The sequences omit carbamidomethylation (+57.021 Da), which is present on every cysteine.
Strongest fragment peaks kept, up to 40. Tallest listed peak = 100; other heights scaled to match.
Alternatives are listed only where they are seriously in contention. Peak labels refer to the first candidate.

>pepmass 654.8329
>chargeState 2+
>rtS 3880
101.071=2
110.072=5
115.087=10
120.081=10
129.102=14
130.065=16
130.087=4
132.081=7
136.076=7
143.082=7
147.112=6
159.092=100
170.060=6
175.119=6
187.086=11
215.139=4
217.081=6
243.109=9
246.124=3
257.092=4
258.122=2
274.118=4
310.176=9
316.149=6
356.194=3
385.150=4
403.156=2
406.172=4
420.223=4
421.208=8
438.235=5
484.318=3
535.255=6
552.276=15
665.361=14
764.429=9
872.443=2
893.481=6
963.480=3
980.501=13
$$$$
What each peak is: y1+ +K = 147.112 | y2+ +Y = 310.176 | y3+ +Q = 438.235 | y4+ +N = 552.276 | y5+ +L = 665.361 | y6+ +V = 764.429 | y8+ +SE = 980.501 | b2+ +AA = 143.082 | y1-H2O+ = 129.102 | y1-NH3+ = 130.087 | y3-H2O+ = 420.223 | y3-NH3+ = 421.208 | y4-NH3+ = 535.255 | y8-NH3+ = 963.480 | a2+ = 115.087 | internal SE = 217.081 | internal NQ = 243.109 | internal WS-CO = 246.124 | internal AW = 258.122 | internal WS = 274.118 | internal SEV = 316.149 | internal LNQ = 356.194 | internal NQY = 406.172 | immonium Q = 101.071 | immonium Y = 136.076 | immonium W = 159.092
First choice: AAWSEVLNQYK (99%)
Modified residues: none | Theoretical neutral mass: 1307.6510 Da | Precursor mass error: +0.2 ppm | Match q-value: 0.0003 | Order not shown by the fragments: S4-E5

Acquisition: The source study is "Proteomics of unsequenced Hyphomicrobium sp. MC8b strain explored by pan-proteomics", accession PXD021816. The material is from Hyphomicrobium sp. MC8b. The sample: strain: MC8b; material: cells; medium: mineral minimal medium; time: exponential phase; genome: PRJEB40967. Proteins were digested with trypsin. Spectra from Q Exactive HF.